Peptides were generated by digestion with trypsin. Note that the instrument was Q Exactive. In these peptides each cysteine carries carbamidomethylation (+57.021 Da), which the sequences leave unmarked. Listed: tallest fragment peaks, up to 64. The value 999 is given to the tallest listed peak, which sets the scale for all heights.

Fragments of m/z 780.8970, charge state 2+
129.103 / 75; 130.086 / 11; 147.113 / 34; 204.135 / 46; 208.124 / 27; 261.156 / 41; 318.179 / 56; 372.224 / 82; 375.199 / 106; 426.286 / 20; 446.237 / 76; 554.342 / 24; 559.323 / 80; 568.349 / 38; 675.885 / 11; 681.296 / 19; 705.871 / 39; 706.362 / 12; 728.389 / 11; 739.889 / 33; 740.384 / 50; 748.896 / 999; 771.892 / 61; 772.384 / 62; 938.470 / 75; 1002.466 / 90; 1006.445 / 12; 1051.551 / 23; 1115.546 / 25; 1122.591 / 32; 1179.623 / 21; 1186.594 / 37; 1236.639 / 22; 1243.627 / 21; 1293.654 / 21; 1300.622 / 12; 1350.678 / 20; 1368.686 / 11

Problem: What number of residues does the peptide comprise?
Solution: Number of residues: 16.

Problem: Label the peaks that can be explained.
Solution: y1 +K = 147.113, y2 +G = 204.135, y3 +G = 261.156, y4 +G = 318.179, y5 +G = 375.199, y6 +A = 446.237, y7 +I = 559.323, b4 = 426.286, b5 +Q = 554.342, b9 = 1002.466, b10 +I = 1115.546, b11 +A = 1186.594, b12 +G = 1243.627, b13 +G = 1300.622, y1-18 = 129.103, y1-17 = 130.086, b7-18 = 740.384, b9-64 = 938.470, b10-64 = 1051.551, b11-64 = 1122.591, b13-64 = 1236.639, b14-64 = 1293.654, b15-64 = 1350.678, p-64^2 = 748.896, p-18^2 = 771.892, p-17^2 = 772.384

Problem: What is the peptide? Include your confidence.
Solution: RGIVQGM[Oxidation]EDIAGGGGK
Confidence in the match: high
Also possible: -